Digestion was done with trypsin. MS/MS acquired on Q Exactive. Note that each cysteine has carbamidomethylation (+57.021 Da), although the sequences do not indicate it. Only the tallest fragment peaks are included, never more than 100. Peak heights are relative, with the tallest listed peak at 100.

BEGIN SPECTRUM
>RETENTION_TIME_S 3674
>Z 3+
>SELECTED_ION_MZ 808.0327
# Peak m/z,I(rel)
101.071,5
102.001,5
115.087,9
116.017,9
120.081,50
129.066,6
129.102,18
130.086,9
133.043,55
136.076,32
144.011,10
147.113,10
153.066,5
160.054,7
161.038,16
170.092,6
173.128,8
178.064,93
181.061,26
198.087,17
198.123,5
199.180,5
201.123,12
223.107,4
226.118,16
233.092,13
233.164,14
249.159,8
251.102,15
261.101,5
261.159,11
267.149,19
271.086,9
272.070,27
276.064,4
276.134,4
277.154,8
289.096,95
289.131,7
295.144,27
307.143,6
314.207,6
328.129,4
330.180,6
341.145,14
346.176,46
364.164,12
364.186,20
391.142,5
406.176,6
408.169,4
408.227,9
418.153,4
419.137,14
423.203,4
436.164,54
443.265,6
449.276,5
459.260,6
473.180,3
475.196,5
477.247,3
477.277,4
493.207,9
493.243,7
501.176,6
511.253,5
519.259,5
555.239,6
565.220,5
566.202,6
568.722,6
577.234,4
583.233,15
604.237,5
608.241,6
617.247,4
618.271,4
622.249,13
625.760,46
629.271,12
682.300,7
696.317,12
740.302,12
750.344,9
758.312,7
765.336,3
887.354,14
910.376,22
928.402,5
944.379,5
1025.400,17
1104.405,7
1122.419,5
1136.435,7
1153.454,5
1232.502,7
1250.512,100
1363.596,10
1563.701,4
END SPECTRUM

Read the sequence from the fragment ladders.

Precursor m/z 808.0327 at 3+ works out to 2421.076 Da neutral mass.

The y-ion series, read from the C-terminus, with a start of 19.018 (water plus a proton):
y1 147.113: +128.095 = K
y2 307.143: +160.030 = C(+57.02)
y3 364.164: +57.021 = G
y4 493.207: +129.043 = E
y5 622.249: +129.042 = E
y6 750.344: +128.095 = K
y7 910.376: +160.032 = C(+57.02)
y8 1025.400: +115.024 = D
y9 1153.454: +128.054 = Q
y10 1250.512: +97.058 = P
y11 1363.596: +113.084 = L/I
y13 1563.701: +200.105 = possibly L/I + S, or T + V
Delta (MH+ - last y): 858.38 = a gap, not read here

From the N-terminus, the b series, with one proton (1.007) as its origin:
b2 289.096: +288.089 = possibly C(+57.02) + Q
b3 436.164: +147.068 = F
b4 583.233: +147.069 = F
b5 696.317: +113.084 = L/I

Joining the ladders at b 696.317 and y 1563.701: 163.07 = Y

What the steps support is [288.089 Da]FFLY[200.105 Da]LPQDCKEEGCK; they leave the rest open. L = Leu or Ile.

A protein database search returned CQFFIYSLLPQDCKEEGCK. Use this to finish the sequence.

288.089 Da is C[+57.0215]Q, whose residues add up to 288.089.
200.105 Da is SL, whose residues add up to 200.116.
Calculated mass 2421.080 Da; observed 2421.076 Da.

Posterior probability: 99%
Peaks accounted for:
101.071,imm. Q
120.081,imm. F
129.102,y1-H2O
130.086,y1-NH3
133.043,a1
136.076,imm. Y
147.113,y1
173.128,int(SL-CO)
198.123,int(PQ-CO)
201.123,int(SL)
223.107,int(YS-CO)
226.118,int(PQ)
233.092,int(YS-H2O)
233.164,int(FI-CO)
249.159,int(IY-CO)
251.102,int(YS)
261.101,a2
261.159,int(FI)
267.149,int(FF-CO)
271.086,b2-H2O
272.070,b2-NH3
276.064,int(DC)
276.134,int(QF)
277.154,int(IY)
289.096,b2
289.131,y2-H2O
295.144,int(FF)
307.143,y2
314.207,int(SLL)
341.145,int(PQD)
346.176,int(IYS-H2O)
364.164,y3
364.186,int(IYS)
408.169,a3
408.227,int(FFI)
418.153,b3-H2O
419.137,b3-NH3
423.203,int(QFF)
436.164,b3
475.196,y4-H2O
493.207,y4
501.176,int(PQDC)
511.253,int(FIYS)
555.239,a4
565.220,b4-H2O
566.202,b4-NH3
568.722,y9-NH3²⁺
577.234,y9²⁺
583.233,b4
604.237,y5-H2O
617.247,y10-NH3²⁺
622.249,y5
625.760,y10²⁺
629.271,int(PQDCK)
682.300,y11²⁺
696.317,b5
750.344,y6
758.312,int(PQDCKE)
910.376,y7
928.402,b7-H2O
1025.400,y8
1136.435,y9-NH3
1153.454,y9
1232.502,y10-H2O
1250.512,y10
1363.596,y11
1563.701,y13